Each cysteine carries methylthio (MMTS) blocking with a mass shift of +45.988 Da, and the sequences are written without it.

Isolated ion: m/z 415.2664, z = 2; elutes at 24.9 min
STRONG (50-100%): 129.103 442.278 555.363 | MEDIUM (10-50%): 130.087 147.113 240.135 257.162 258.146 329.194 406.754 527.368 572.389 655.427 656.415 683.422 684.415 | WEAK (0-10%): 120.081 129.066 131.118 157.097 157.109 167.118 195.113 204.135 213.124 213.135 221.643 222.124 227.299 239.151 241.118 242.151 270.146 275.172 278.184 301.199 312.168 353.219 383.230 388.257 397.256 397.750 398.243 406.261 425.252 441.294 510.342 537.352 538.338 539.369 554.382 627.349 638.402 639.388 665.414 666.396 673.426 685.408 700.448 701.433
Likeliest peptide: RTALLQK (0.98)
Modified residues: none
Formula: C36H68N12O10
Calculated monoisotopic mass: 828.5181 Da
Error: +0.1 ppm
Matched intensity: 81%
Annotation:
147.113	y1
275.172	y2
388.257	y3
673.426	y6
329.194	b3
442.278	b4
221.643	b4(2+)
555.363	b5
278.184	b5(2+)
683.422	b6
129.103	y1-H2O
130.087	y1-NH3
257.162	y2-H2O
258.146	y2-NH3
312.168	b3-NH3
425.252	b4-NH3
537.352	b5-H2O
538.338	b5-NH3
665.414	b6-H2O
666.396	b6-NH3
301.199	a3
527.368	a5
655.427	a6
406.261	parent-H2O(2+)
406.754	parent-NH3(2+)
242.151	internal-LQ

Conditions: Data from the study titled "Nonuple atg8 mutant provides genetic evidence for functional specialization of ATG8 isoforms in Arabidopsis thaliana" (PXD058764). Sample from Arabidopsis thaliana. Seedlings in ½ MS or nitrogen-free ½ MS overnight, 50 µM biotin 1 h; streptavidin pull-down, on-bead trypsin digestion; nanoLC C18 120 min gradient, Orbitrap Exploris 480 DDA with FAIMS (CV −45/−60/−75 V). Sample conditions: strain: Col-0; material: seedlings, 7-day-old; extract: streptavidin pull-down of biotinylated proteins, on-bead trypsin digest. The proteins underwent trypsin digestion. The spectra come from Orbitrap Exploris 480, and fragmentation was by HCD.